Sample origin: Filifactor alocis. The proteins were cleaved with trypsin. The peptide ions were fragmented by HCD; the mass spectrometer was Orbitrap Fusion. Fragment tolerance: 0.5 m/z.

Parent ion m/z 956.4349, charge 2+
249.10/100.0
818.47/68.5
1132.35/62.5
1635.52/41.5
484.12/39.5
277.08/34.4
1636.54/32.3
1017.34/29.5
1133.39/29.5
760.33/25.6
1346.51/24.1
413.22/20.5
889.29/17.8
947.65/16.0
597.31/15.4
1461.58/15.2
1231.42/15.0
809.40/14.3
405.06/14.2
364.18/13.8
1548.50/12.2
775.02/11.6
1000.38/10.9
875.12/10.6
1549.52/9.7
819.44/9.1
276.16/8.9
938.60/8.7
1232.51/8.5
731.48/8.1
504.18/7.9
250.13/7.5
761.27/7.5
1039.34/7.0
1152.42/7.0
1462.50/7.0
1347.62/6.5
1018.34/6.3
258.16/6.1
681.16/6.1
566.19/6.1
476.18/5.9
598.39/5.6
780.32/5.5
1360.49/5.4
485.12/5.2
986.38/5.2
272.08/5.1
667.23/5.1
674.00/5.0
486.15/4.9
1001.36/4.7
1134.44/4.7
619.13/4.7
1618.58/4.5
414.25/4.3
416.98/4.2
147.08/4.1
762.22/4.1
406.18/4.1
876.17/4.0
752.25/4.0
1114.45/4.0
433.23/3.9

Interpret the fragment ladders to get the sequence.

The uncharged mass of the precursor at m/z 956.4349 (2+) is 1910.855 Da.

y series, read from the C-terminus, beginning at water plus a proton (19.018):
y1 147.08: +128.06 = K/Q
y2 276.16: +129.08 = E
y3 413.22: +137.06 = H
y4 484.12: +70.90 = A
y5 597.31: +113.19 = L/I
y6 760.33: +163.02 = Y
y7 889.29: +128.96 = E
y8 1017.34: +128.05 = K/Q
y9 1132.35: +115.01 = D
y10 1231.42: +99.07 = V
y11 1346.51: +115.09 = D
y12 1461.58: +115.07 = D
y13 1548.50: +86.92 = S
y14 1635.52: +87.02 = S
From the last y ion to the intact peptide (MH+): 276.34 = a gap that could be E + F, or E + M(+15.99), or L/I + Y

Reading the b ions from the N-terminus, with a proton (1.007) as the start:
b2 277.08: +276.07 = a gap that could be E + F, or E + M(+15.99), or L/I + Y
b3 364.18: +87.10 = S
b5 566.19: +202.01 = a gap that could be A + M, or D + S, or T + T
b6 681.16: +114.97 = D
b7 780.32: +99.16 = V
b ion 1152.42: +372.10 = tentatively W + W

Partial sequence: <276.07>SSDDVD(K/Q)EYLAHE(K/Q). L = Leu or Ile.

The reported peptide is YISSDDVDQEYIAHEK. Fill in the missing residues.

- YI: calculated 276.147, observed 276.07
Peptide mass: 1910.853 Da (calculated).

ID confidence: 99%
Assigned peaks: 147.08 = y1; 276.16 = y2; 413.22 = y3; 484.12 = y4; 597.31 = y5; 760.33 = y6; 889.29 = y7; 1017.34 = y8; 1132.35 = y9; 1231.42 = y10; 1346.51 = y11; 674.00 = y11 2+; 1461.58 = y12; 731.48 = y12 2+; 1548.50 = y13; 775.02 = y13 2+; 1635.52 = y14; 818.47 = y14 2+; 875.12 = y15 2+; 277.08 = b2; 364.18 = b3; 566.19 = b5; 681.16 = b6; 780.32 = b7; 1152.42 = b10; 258.16 = y2-H2O; 1000.38 = y8-NH3; 1114.45 = y9-H2O; 809.40 = y14-H2O 2+; 433.23 = b4-H2O; 249.10 = a2; 752.25 = a7; 947.65 = p-H2O 2+; 414.25 = y3 isotope; 485.12 = y4 isotope; 598.39 = y5 isotope; 761.27 = y6 isotope; 1001.36 = y8-NH3 isotope; 1018.34 = y8 isotope; 1133.39 = y9 isotope; 1232.51 = y10 isotope; 1347.62 = y11 isotope; 1462.50 = y12 isotope; 1549.52 = y13 isotope